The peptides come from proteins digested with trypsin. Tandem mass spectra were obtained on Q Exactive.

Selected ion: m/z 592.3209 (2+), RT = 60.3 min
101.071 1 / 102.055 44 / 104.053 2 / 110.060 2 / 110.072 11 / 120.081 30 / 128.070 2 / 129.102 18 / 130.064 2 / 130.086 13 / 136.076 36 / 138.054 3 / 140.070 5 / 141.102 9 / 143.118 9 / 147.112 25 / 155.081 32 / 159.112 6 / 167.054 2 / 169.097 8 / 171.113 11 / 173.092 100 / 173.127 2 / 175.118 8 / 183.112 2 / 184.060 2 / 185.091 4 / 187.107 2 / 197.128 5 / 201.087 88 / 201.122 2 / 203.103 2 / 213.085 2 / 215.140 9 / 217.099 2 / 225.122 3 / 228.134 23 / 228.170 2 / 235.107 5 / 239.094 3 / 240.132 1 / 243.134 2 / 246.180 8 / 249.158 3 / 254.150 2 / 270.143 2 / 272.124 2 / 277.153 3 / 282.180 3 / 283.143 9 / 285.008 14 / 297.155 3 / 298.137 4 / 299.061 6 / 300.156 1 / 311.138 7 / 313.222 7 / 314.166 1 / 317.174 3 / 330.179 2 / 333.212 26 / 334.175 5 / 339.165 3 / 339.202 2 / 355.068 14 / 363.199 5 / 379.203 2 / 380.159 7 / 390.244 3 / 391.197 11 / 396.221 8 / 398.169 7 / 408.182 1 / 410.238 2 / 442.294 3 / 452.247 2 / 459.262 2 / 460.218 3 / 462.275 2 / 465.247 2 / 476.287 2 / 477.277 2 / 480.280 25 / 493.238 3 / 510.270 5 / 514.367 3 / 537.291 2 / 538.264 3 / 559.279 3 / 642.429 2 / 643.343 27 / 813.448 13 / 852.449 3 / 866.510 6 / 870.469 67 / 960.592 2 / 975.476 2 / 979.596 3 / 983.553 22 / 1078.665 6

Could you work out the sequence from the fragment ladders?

With a charge of 2+, the precursor at m/z 592.3209 amounts to 1182.627 Da as a neutral molecule.

y series | from C-terminus | start H2O + H+ (19.018):
y1 147.112: +128.094 = K
y2 246.180: +99.068 = V
y3 333.212: +87.032 = S
y4 480.280: +147.068 = F
y5 643.343: +163.063 = Y
y7 813.448: +170.105 = a gap that may be A + V, or G + L/I (this step gives no order)
y8 870.469: +57.021 = G
y9 983.553: +113.084 = L/I
Beyond the last y ion, up to the whole peptide (MH+): 200.08 = a gap that may be A + E (this step gives no order)

b series read N-terminus first; origin at a proton (1.007):
b2 201.087: +200.080 = a gap that may be A + E (this step gives no order)
b3 314.166: +113.079 = L/I

Together the steps give (200.080 Da)LG(170.105 Da)YFSVK, with each open stretch written as its mass. L is written for L/I.

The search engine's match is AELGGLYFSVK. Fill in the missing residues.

- AE: calculated 200.080, observed 200.080
- GL: calculated 170.106, observed 170.105
The whole peptide comes to 1182.628 Da, against 1182.627 measured.

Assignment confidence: almost certain, 99%
Ion assignments: 102.055 is immonium E; 120.081 is immonium F; 129.102 is y1-H2O; 130.086 is y1-NH3; 136.076 is immonium Y; 143.118 is internal LG-CO; 147.112 is y1; 159.112 is internal SV-CO; 169.097 is internal SV-H2O; 171.113 is internal LG; 173.092 is a2; 187.107 is internal SV; 201.087 is b2; 215.140 is internal EL-CO; 217.099 is internal FS-H2O; 225.122 is internal EL-H2O; 228.134 is internal LGG; 228.170 is y2-H2O; 235.107 is internal FS; 243.134 is internal EL; 246.180 is y2; 249.158 is internal LY-CO; 277.153 is internal LY; 283.143 is internal YF-CO; 300.156 is internal ELG; 311.138 is internal YF; 314.166 is b3; 333.212 is y3; 334.175 is internal GLY; 380.159 is internal YFS-H2O; 391.197 is internal GGLY; 398.169 is internal YFS; 462.275 is y4-H2O; 480.280 is y4; 643.343 is y5; 813.448 is y7; 870.469 is y8; 983.553 is y9
Probably mixed in: ETPAEAVVISHQLLLR, charge 3, m/z 592.67; its peaks: 175.118 is y1; 514.367 is y4; 642.429 is y5; 979.596 is y8; 1078.665 is y9